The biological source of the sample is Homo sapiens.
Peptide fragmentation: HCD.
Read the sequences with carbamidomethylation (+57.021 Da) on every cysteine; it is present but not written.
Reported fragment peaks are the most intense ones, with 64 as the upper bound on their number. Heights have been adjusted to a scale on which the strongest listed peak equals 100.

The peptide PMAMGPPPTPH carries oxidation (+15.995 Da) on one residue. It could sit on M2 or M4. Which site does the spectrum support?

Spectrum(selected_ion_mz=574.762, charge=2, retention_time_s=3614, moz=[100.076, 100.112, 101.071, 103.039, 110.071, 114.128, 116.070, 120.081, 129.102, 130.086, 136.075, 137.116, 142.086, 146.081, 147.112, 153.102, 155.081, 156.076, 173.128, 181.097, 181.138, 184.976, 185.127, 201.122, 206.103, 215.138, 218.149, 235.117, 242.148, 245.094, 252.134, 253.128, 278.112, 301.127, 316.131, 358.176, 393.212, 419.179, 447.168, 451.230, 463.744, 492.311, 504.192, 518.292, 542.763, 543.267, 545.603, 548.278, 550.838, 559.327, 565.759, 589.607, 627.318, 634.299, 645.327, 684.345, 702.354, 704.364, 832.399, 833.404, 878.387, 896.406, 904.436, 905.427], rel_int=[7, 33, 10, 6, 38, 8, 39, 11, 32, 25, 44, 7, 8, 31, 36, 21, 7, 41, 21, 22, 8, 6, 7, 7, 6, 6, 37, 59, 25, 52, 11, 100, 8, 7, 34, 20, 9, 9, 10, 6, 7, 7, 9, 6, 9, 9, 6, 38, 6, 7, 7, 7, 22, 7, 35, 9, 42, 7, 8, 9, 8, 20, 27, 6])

Position of the modification: M2. Written out: PM(+15.99)AMGPPPTPH. There is a fit between b2 at 245.094, b3 at 316.131 and y9 at 904.436 and M2, and none between b2 at 245.094, b3 at 316.131 and y9 at 904.436 and M4.

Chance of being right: 99%
Labelled peaks: 253.128 y2, 235.117 y2-H2O, 245.094 b2, 702.354 y7, 156.076 y1, 110.071 imm. H, 548.278 y5, 645.327 y6, 316.131 b3, 904.436 y9, 627.318 y6-H2O, 181.097 b2-CH4SO, 896.406 b9, 252.134 b3-CH4SO, 447.168 b4, 419.179 a4, 543.267 prec-CH4SO++ isotope, 393.212 internal PPPT, 542.763 prec-CH4SO++, 504.192 b5, 684.345 y7-H2O, 833.404 y8, 878.387 b9-H2O, 832.399 b9-CH4SO, 634.299 b7-CH4SO, 155.081 internal GP, 565.759 prec-H2O++, 451.230 y4